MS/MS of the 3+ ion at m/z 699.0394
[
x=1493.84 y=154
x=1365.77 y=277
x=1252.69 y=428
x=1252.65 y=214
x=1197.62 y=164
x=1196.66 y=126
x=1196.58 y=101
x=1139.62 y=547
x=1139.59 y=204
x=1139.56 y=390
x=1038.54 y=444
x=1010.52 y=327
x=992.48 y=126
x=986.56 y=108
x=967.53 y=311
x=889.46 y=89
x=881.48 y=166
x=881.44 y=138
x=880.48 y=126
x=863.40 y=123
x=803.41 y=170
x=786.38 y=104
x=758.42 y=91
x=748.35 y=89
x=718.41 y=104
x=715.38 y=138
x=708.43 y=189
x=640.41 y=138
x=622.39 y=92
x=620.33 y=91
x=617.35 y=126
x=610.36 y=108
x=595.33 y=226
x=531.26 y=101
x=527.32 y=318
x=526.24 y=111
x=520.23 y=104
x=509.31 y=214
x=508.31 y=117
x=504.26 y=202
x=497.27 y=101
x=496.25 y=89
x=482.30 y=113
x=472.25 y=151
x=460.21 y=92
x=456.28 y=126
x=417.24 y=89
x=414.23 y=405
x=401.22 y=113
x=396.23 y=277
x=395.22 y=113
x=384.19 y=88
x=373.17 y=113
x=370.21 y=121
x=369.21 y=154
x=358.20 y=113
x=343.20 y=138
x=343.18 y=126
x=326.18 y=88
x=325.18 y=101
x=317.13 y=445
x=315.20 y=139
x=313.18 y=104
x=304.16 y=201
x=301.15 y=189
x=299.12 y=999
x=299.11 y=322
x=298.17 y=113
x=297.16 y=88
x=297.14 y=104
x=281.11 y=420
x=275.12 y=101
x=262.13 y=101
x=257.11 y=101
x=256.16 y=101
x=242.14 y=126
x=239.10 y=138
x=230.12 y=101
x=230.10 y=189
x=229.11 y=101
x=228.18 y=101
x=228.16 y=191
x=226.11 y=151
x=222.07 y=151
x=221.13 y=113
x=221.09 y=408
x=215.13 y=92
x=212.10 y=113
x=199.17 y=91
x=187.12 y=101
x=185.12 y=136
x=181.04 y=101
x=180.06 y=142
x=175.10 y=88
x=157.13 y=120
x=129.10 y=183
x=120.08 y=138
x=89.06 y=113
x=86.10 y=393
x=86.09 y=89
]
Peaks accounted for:
* 504.26 = y4
* 617.35 = y5
* 718.41 = y6
* 881.44 = y7
* 1010.52 = y8
* 1196.58 = y10
* 803.41 = y14++
* 256.16 = b2
* 343.20 = b3
* 715.38 = b6
* 373.17 = y3-H2O
* 992.48 = y8-H2O
* 325.18 = b3-H2O
* 472.25 = b4-H2O
* 881.48 = b8-H2O
* 1197.62 = b11-NH3
* 129.10 = a1
* 315.20 = a3
* 86.10 = imm L/I
Peptide: [Carbamidomethyl]-VVSFPQALSVEYTLLEDK, 0.75; alternatively anything else, 0.25
Measured neutral mass: 2094.096 Da

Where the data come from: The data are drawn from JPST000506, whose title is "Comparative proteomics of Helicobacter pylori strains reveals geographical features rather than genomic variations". Sample conditions: organism: Helicobacter pylori. Cleavage enzyme: trypsin.